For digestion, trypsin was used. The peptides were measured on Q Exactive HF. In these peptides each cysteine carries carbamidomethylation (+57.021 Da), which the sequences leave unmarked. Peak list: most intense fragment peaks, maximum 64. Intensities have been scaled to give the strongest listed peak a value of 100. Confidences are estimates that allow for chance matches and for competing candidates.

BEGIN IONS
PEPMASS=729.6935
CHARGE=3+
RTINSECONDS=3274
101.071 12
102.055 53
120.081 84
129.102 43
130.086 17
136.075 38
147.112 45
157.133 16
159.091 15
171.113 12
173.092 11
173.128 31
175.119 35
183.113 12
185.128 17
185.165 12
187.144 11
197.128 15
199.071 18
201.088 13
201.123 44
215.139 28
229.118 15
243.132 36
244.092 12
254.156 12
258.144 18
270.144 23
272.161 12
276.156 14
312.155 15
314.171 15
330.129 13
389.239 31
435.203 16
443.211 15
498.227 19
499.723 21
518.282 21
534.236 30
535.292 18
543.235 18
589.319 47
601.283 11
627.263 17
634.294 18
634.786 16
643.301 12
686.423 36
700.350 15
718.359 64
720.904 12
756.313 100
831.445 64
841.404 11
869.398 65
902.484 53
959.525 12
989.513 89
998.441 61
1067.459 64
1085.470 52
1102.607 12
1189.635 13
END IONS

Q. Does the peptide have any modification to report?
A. Yes, the following: deamidation on Q5.

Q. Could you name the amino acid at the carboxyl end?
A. Lysine (K).

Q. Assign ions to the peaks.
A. 102.055: imm(E), 129.102: y1-H2O, 130.086: y1-NH3, 147.112: y1, 157.133: int(AI-CO), 173.092: int(EA-CO), 173.128: int(SL-CO), 183.113: int(SL-H2O), 185.128: int(AI), 201.088: int(EA), 201.123: int(SL), 215.139: int(EL-CO), 243.132: int(EL), 254.156: b2, 258.144: y2-H2O, 272.161: int(LSA), 276.156: y2, 314.171: int(AIE), 330.129: int(EAE), 389.239: y3, 435.203: b7^2+, 443.211: int(IEAE), 498.227: b4, 499.723: b8^2+, 518.282: y4, 534.236: b9-H2O^2+, 543.235: b9^2+, 589.319: y5, 634.294: b11-H2O^2+, 634.786: b11-NH3^2+, 643.301: b11^2+, 700.350: y6-H2O, 718.359: y6, 756.313: b6, 831.445: y7, 841.404: a7, 869.398: b7, 902.484: y8, 989.513: y9, 998.441: b8, 1067.459: b9-H2O, 1085.470: b9, 1102.607: y10, 1189.635: y11

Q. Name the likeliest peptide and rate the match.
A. RPEDQ[Deamidated]ELESLSAIEAELEK (98%)

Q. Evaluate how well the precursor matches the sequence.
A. That is an error of -0.2 ppm, since the calculated m/z is 729.6936.

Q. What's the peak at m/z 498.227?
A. m/z 498.227 = b4; the first 4 residues (RPED), charge 1+.

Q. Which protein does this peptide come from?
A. Chromogranin-A (CHGA, P10645), residues 428 to 446.

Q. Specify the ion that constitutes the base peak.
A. Identity of m/z 756.313: b6 - the first 6 residues (RPEDQE), charge 1+.